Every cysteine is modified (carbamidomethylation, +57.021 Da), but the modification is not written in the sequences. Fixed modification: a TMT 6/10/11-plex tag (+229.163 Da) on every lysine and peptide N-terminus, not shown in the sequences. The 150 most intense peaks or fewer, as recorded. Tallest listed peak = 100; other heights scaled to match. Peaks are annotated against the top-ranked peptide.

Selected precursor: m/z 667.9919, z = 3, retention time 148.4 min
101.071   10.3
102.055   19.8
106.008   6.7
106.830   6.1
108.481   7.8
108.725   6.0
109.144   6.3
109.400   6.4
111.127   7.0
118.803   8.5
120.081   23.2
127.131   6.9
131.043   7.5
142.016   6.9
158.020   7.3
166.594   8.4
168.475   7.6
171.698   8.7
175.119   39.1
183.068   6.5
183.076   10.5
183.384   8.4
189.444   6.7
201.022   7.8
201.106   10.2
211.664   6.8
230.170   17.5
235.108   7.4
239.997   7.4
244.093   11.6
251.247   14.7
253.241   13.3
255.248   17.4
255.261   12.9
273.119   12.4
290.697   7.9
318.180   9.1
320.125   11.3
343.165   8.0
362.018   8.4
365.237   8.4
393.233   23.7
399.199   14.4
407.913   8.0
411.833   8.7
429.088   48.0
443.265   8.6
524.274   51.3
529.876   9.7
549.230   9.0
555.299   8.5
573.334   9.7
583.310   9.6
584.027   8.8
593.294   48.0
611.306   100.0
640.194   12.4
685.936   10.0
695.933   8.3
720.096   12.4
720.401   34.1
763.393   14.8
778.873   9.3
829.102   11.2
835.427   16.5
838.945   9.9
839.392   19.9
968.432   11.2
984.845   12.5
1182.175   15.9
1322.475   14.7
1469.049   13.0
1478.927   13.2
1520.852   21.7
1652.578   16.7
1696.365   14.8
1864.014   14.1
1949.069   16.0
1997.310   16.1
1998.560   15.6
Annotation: Q immonium at 101.071; E immonium at 102.055; F immonium at 120.081; tag reporter at 127.131; y1 at 175.119; cleaved tag at 230.170; y2-17 at 273.119; FGL internal at 318.180; DFG internal at 320.125; a1 at 365.237; b1 at 393.233; b2 at 524.274; y5 at 573.334; a3 at 583.310; b3-18 at 593.294; b3 at 611.306; y6 at 720.401; y7 at 835.427; b5 at 839.392; b6 at 968.432
Sequence: YMSPMEAQDFGLIDR (prob. 0.99)
Modifications: only the fixed ones
Elemental formula: C85[13C]4H137N20[15N]O27S2
Precursor error: -0.0 ppm
Share of listed intensity explained: 42%
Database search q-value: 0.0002
Protein: ATP-dependent Clp protease proteolytic subunit (A0A3Q2CE19)
Position in protein: 200-214
Residues whose order the peaks leave open: P4-M5, A7-Q8, G11-D14

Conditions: Origin (species): Cyprinodon variegatus. Sample conditions: run type: fraction series; material: liver; sex: male; TMT mix: 5 ethinyl estradiol 100 ng/L pools and 5 solvent control (DMSO) pools; time: 7 days exposure. Digestion enzyme: trypsin. MS used: LTQ Orbitrap Elite.